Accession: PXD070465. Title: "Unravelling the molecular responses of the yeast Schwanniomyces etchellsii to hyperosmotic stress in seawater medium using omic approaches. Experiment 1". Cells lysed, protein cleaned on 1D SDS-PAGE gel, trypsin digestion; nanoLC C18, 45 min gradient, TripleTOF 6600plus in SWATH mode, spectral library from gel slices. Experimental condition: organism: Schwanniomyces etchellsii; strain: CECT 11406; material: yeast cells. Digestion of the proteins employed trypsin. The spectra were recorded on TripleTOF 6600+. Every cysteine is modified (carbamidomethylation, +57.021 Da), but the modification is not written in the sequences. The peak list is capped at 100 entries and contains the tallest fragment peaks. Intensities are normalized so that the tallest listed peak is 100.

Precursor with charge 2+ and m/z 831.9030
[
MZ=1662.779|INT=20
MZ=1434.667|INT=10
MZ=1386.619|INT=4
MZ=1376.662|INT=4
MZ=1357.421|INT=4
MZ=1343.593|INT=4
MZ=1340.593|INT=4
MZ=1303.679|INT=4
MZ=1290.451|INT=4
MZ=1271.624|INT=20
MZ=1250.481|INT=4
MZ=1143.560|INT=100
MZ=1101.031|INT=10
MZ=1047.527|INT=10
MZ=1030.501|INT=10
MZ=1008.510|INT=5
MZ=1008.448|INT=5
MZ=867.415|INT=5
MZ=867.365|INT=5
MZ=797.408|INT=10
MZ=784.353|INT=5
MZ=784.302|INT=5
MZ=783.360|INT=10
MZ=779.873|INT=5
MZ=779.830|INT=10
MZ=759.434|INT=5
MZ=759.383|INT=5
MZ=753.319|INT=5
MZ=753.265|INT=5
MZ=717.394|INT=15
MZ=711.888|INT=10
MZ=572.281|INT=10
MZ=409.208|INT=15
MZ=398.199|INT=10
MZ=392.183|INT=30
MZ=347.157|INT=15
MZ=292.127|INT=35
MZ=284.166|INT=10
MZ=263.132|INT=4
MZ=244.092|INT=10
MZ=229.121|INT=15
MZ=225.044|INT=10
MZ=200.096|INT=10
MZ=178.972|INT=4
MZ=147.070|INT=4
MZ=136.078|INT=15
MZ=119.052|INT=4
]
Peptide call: DLYQPAEEGTNNALK - 0.90
Formula: C71H111N19O27 | Explained intensity: 48% | Backbone bonds with an ion: 4 of 14
Assigned peaks:
Imm-Y 136.078
b2 229.121
internal YQ 292.127
b3 392.183
y11++ 572.281
y7 717.394
y11 1143.560
y12 1271.624
y13 1434.667